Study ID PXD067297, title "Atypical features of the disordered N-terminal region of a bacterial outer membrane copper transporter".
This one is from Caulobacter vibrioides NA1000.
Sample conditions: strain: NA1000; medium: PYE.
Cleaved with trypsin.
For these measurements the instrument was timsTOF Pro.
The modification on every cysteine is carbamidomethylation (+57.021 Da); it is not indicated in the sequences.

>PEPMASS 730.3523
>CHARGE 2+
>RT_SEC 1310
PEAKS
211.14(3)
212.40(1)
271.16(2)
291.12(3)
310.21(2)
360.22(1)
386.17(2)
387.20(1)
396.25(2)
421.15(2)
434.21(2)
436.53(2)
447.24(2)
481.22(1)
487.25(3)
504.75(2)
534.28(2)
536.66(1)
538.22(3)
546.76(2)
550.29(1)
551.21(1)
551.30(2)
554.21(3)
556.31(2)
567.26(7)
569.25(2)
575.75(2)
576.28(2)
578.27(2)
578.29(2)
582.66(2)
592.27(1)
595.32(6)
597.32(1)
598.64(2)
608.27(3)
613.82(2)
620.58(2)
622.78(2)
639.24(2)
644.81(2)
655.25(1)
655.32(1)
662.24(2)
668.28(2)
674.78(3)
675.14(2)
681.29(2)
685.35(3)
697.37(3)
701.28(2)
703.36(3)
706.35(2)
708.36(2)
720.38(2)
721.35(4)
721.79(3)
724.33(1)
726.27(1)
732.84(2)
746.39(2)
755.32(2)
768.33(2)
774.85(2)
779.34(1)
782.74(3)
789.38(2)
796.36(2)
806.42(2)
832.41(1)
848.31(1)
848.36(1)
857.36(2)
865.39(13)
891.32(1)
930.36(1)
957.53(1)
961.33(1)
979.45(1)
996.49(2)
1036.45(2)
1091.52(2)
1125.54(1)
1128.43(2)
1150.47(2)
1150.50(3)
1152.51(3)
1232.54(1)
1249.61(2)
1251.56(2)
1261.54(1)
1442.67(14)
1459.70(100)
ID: PLVNGNPNSPYCK (high)
Formula: C63H98N18O20S
Monoisotopic mass: 1458.6925 Da
Matched intensity: 50%
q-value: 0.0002
Organism: Caulobacter vibrioides
Precursor neutral mass: 1458.690 Da
Cleavage: one end was not made by the enzyme
Residues the ladder does not order: P1-L2, P10-K13
Assigned peaks: 567.26 y4 | 768.33 y6 +NS | 865.39 y7 +P | 979.45 y8 +N | 1036.45 y9 +G | 1150.50 y10 +N | 575.75 y10²⁺ | 211.14 b2 +PL | 310.21 b3 +V | 595.32 b6 +NGN | 806.42 b8 +PN | 848.36 y7-NH3 | 481.22 y8-H2O²⁺ | 1232.54 y11-NH3 | 578.29 b6-NH3 | 789.38 b8-NH3 | 721.35 p-H2O²⁺ | 1459.70 p